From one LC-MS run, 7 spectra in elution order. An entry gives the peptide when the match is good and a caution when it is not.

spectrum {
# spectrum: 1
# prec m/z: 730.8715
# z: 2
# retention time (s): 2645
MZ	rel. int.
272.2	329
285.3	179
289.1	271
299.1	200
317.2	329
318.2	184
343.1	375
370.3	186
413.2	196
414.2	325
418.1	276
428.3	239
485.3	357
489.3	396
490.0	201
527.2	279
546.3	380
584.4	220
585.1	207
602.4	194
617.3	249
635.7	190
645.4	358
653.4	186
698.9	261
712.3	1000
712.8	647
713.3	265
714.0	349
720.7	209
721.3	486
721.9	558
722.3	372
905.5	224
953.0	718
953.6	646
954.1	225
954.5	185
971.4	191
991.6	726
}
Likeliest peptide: LANAVNM[Oxidation]QIAENR as its M+1 isotope, fairly high
Annotated peaks:
| m/z | ion |
|---|---|
| 289.1 | y2 |
| 418.1 | y3 |
| 489.3 | y4 |
| 602.4 | y5 |
| 991.6 | y8 |
| 299.1 | b3 |
| 370.3 | b4 |
| 971.4 | b9 |
| 953.6 | b9-H2O |
| 721.3 | prec-H2O++ |

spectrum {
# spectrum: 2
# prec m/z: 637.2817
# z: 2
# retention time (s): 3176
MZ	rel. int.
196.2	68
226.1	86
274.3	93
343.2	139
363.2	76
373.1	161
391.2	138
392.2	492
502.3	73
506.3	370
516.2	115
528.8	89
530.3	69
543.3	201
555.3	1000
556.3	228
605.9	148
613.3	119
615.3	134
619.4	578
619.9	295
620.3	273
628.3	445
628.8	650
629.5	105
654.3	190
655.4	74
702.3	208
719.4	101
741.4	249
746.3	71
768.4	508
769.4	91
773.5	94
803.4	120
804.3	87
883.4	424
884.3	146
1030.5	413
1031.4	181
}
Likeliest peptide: [Formyl]-SKFDNVYGC[Carbamidomethyl]R, fairly high
Annotated peaks:
| m/z | ion |
|---|---|
| 392.2 | y3 |
| 555.3 | y4 |
| 654.3 | y5 |
| 768.4 | y6 |
| 883.4 | y7 |
| 1030.5 | y8 |
| 391.2 | b3 |
| 506.3 | b4 |
| 620.3 | b5 |
| 719.4 | b6 |
| 226.1 | b2-H2O |
| 373.1 | b3-H2O |
| 702.3 | b6-NH3 |
| 363.2 | a3 |
| 628.3 | prec-H2O++ |
| 556.3 | y4 M+1 |
| 655.4 | y5 M+1 |
| 769.4 | y6 M+1 |
| 884.3 | y7 M+1 |
| 1031.4 | y8 M+1 |

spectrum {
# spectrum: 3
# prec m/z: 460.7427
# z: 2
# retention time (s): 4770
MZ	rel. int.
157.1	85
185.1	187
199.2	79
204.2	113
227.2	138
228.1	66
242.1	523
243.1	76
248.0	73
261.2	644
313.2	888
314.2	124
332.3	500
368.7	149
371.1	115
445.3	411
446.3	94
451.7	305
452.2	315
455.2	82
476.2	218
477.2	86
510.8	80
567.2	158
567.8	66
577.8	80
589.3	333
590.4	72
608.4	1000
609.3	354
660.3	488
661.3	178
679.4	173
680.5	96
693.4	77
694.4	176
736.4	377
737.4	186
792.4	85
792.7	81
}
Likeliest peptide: [Formyl]-GVGAYLAGGK, fairly high
Annotated peaks:
| m/z | ion |
|---|---|
| 204.2 | y2 |
| 261.2 | y3 |
| 332.3 | y4 |
| 445.3 | y5 |
| 608.4 | y6 |
| 679.4 | y7 |
| 736.4 | y8 |
| 368.7 | y8++ |
| 185.1 | b2 |
| 242.1 | b3 |
| 313.2 | b4 |
| 476.2 | b5 |
| 589.3 | b6 |
| 660.3 | b7 |
| 157.1 | a2 |
| 452.2 | prec-H2O++ |
| 446.3 | y5 M+1 |
| 477.2 | b5 M+1 |
| 609.3 | y6 M+1 |
| 661.3 | b7 M+1 |
| 680.5 | y7 M+1 |
| 737.4 | y8 M+1 |

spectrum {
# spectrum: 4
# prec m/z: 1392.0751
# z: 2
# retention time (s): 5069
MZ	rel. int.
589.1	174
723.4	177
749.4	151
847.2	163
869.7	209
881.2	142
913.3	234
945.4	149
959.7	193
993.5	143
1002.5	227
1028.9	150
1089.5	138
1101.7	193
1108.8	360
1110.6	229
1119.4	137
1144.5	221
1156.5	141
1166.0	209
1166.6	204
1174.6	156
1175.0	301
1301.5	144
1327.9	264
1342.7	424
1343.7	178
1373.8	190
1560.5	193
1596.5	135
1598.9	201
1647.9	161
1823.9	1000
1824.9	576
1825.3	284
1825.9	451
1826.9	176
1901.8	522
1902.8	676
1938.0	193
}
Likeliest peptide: SSNVNSYEPDEGDEDAADQAVEAVDR as its M+1 isotope, low
Annotated peaks:
| m/z | ion |
|---|---|
| 1002.5 | y9 |
| 1144.5 | y11 |
| 1560.5 | y15 |
| 1901.8 | y18 |
| 881.2 | b8 |
| 589.1 | y5 or b6 |
| 1902.8 | y18 M+1 |

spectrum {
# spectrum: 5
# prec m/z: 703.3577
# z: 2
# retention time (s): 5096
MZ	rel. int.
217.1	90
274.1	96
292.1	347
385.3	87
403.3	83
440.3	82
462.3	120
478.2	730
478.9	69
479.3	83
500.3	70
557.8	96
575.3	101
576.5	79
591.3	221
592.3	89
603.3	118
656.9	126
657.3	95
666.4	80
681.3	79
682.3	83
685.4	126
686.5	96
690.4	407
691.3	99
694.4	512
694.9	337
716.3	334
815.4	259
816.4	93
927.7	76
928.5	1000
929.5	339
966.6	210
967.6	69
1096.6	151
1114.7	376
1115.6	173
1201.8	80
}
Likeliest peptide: TGVSASNVVISVSEG, fairly high
Annotated peaks:
| m/z | ion |
|---|---|
| 292.1 | y3 |
| 478.2 | y5 |
| 591.3 | y6 |
| 690.4 | y7 |
| 716.3 | b8 |
| 815.4 | b9 |
| 928.5 | b10 |
| 1114.7 | b12 |
| 1201.8 | b13 |
| 274.1 | y3-H2O |
| 1096.6 | b12-H2O |
| 694.4 | prec-H2O++ |
| 592.3 | y6 M+1 |
| 691.3 | y7 M+1 |
| 816.4 | b9 M+1 |
| 929.5 | b10 M+1 |
| 1115.6 | b12 M+1 |

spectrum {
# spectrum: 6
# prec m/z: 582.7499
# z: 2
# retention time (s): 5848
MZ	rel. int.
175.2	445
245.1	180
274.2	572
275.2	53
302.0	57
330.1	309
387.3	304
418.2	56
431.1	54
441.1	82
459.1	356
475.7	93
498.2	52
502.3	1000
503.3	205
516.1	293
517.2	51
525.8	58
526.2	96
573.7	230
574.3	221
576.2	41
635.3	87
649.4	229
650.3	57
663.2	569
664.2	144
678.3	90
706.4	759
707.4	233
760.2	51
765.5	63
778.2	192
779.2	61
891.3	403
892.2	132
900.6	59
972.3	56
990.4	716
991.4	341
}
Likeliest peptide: C[Pyro-carbamidomethyl]ADEGFDLVR, medium
Annotated peaks:
| m/z | ion |
|---|---|
| 175.2 | y1 |
| 274.2 | y2 |
| 387.3 | y3 |
| 502.3 | y4 |
| 649.4 | y5 |
| 706.4 | y6 |
| 418.2 | y7++ |
| 475.7 | y8++ |
| 330.1 | b3 |
| 459.1 | b4 |
| 516.1 | b5 |
| 663.2 | b6 |
| 778.2 | b7 |
| 891.3 | b8 |
| 990.4 | b9 |
| 441.1 | b4-H2O |
| 498.2 | b5-H2O |
| 760.2 | b7-H2O |
| 972.3 | b9-H2O |
| 302.0 | a3 |
| 431.1 | a4 |
| 635.3 | a6 |
| 573.7 | prec-H2O++ |
| 503.3 | y4 M+1 |
| 517.2 | b5 M+1 |
| 650.3 | y5 M+1 |
| 664.2 | b6 M+1 |
| 707.4 | y6 M+1 |
| 779.2 | b7 M+1 |
| 892.2 | b8 M+1 |
| 991.4 | b9 M+1 |

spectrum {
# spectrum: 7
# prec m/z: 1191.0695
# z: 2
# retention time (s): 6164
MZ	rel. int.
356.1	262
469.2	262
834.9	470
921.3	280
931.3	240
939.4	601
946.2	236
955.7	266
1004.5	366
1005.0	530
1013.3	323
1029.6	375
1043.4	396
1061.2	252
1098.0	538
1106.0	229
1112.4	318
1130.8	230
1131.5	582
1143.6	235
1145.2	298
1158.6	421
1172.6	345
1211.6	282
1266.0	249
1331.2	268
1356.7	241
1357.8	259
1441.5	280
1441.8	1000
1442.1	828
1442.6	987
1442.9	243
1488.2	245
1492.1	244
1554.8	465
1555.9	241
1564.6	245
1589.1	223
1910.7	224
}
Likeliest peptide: EPEDPEELPDVSLANENELLK as its M+1 isotope, fairly high
Annotated peaks:
| m/z | ion |
|---|---|
| 1043.4 | y9 |
| 1441.8 | y13 |
| 1554.8 | y14 |
| 955.7 | y17++ |
| 1013.3 | y18++ |
| 356.1 | b3 |
| 939.4 | b8 |
| 1211.6 | y11-H2O |
| 921.3 | b8-H2O |
| 1555.9 | y14 M+1 |

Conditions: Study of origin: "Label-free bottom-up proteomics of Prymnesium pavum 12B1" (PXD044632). The sample material stems from Prymnesium parvum. Sample details: strain: 12B1; material: lyophilized cell pellet; extract: tryptic peptides (urea/SDS lysate). Proteolytic enzyme: trypsin. Fragment spectra were generated by CID and measured on Orbitrap Fusion. Fragment masses are of low resolution, good to about 0.5 m/z.